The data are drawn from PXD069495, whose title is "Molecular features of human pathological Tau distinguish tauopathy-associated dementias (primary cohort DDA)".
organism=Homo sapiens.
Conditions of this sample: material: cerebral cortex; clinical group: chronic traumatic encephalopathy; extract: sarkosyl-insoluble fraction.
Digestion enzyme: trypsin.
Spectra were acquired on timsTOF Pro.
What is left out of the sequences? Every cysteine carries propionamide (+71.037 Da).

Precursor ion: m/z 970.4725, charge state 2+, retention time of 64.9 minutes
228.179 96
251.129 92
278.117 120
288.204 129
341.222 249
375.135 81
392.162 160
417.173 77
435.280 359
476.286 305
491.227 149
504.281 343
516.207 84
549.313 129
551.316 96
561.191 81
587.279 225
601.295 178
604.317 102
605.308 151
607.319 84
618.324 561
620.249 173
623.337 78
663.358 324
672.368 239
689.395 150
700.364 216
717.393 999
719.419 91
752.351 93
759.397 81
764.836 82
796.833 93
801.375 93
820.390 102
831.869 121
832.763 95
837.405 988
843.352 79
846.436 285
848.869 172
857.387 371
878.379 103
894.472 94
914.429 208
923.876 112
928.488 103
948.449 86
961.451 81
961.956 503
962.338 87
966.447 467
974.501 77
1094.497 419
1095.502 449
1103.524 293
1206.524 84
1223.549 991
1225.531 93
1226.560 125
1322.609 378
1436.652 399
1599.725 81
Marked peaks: 288.204: y2+ | 341.222: b3+ | 476.286: a4+ | 491.227: int. NYNV | 504.281: b4+ | 549.313: y4+ | 601.295: b5-NH3+ | 618.324: b5+ | 663.358: y5+ | 689.395: a6+ | 700.364: b6-NH3+ | 717.393: b6+ | 837.405: y6+ | 846.436: b7+ | 848.869: y13-NH3++ | 857.387: y13++ | 961.956: parent-NH3++ | 966.447: y7+ | 974.501: b8+ | 1094.497: y8+ | 1095.502: y8+ iso1 | 1103.524: b9+ | 1206.524: y9-NH3+ | 1223.549: y9+ | 1322.609: y10+ | 1436.652: y11+ | 1599.725: y12+
Suggested sequence: IINYNVEQECNNFLR
Posterior probability: 0.99
Matched intensity: 69%
Bonds covered: 11 of 14
Protein: WASH complex subunit 5 (WASHC5, Q12768)
Residues: 777-791
Species: Homo sapiens